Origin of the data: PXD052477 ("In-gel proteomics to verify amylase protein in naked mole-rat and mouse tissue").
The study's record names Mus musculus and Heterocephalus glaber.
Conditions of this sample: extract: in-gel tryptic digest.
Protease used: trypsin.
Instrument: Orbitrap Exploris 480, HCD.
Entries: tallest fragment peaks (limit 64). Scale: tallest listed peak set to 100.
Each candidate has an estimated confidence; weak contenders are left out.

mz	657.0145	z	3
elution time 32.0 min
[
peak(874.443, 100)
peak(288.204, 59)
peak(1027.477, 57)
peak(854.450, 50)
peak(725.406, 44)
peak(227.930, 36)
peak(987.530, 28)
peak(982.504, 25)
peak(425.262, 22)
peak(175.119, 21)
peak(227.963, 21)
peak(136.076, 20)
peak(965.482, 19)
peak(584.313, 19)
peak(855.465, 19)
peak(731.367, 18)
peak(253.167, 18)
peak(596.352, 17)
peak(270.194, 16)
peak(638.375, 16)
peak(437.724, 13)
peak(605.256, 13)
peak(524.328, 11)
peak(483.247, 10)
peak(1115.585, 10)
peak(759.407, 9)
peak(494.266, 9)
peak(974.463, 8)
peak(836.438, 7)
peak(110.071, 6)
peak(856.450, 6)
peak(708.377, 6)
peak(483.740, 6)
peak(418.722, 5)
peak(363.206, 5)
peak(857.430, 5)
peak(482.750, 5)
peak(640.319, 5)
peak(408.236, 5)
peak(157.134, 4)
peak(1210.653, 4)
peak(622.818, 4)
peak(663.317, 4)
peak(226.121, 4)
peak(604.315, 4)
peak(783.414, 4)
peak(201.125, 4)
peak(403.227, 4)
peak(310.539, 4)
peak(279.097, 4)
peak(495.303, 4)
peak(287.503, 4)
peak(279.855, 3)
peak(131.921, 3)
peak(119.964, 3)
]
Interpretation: LRPQTYDLQESNVHLR
Conf.: 99%
Error: +2.0 ppm; Share of listed intensity explained: 69%; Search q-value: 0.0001; Measured neutral mass: 1968.022 Da; Order taken from the database: L1-R2, P3-Q4, Y6-D7
Fragment ions:
110.071: H immonium
136.076: Y immonium
175.119: y(1)
226.121: internal-PQ
253.167: b(2)-NH3
270.194: b(2)
279.097: internal-YD
288.204: y(2)
363.206: y(6)++
408.236: y(3)-NH3
418.722: y(7)-H2O++
425.262: y(3)
437.724: b(7)++
482.750: y(8)-H2O++
483.247: y(8)-NH3++
494.266: b(8)++
495.303: b(4)
524.328: y(4)
596.352: b(5)
605.256: internal-PQTYD
622.818: b(10)++
638.375: y(5)
708.377: y(6)-NH3
725.406: y(6)
836.438: y(7)-H2O
854.450: y(7)
874.443: b(7)
965.482: y(8)-NH3
982.504: y(8)
987.530: b(8)
1115.585: b(9)